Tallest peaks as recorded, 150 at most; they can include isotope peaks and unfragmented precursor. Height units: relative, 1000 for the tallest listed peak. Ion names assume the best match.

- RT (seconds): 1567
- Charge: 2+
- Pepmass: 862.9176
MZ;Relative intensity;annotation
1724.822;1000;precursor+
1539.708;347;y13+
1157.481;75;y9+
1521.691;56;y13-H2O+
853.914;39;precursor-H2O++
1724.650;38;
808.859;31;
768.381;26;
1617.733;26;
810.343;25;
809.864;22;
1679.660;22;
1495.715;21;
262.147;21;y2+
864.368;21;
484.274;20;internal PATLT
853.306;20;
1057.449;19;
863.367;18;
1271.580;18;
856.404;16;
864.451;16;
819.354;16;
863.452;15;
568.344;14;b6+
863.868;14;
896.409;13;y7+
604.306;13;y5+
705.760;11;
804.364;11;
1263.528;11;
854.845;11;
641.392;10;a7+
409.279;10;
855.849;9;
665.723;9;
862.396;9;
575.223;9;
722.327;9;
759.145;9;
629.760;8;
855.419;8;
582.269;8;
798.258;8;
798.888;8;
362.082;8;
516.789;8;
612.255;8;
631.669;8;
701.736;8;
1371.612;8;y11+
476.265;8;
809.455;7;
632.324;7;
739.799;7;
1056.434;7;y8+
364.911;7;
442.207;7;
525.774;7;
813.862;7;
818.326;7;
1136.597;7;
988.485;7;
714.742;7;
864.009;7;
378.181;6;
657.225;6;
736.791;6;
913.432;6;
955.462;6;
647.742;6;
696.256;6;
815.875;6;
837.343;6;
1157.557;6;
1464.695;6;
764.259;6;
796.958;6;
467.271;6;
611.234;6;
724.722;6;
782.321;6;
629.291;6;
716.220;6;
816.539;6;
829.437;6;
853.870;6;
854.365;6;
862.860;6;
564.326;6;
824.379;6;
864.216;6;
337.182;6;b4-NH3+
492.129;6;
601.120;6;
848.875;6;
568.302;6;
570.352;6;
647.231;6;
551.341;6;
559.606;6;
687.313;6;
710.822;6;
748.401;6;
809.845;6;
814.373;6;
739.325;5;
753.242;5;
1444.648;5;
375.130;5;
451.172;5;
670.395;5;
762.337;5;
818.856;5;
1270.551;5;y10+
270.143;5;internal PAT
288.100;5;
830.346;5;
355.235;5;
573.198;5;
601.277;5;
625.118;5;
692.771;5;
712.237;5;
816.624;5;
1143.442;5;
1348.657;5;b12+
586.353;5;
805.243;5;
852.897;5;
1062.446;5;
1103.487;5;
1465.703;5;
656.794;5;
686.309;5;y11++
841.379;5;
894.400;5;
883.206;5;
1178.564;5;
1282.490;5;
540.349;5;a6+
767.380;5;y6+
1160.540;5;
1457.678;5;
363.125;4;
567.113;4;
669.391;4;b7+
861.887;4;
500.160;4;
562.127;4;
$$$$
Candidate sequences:
1. GKPATLTC[+57.0215]EYQVDSR (confidence 90%)
Modified residues: carbamidomethylation on C8 | Formula: C72H117N21O26S | Monoisotopic mass: 1723.8199 Da | Bond coverage: 10 of 14 | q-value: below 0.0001 | Neutral mass: 1723.821 Da

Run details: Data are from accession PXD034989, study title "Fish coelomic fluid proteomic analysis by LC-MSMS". Proteins were digested with trypsin. Measurements were performed with timsTOF Pro as the instrument.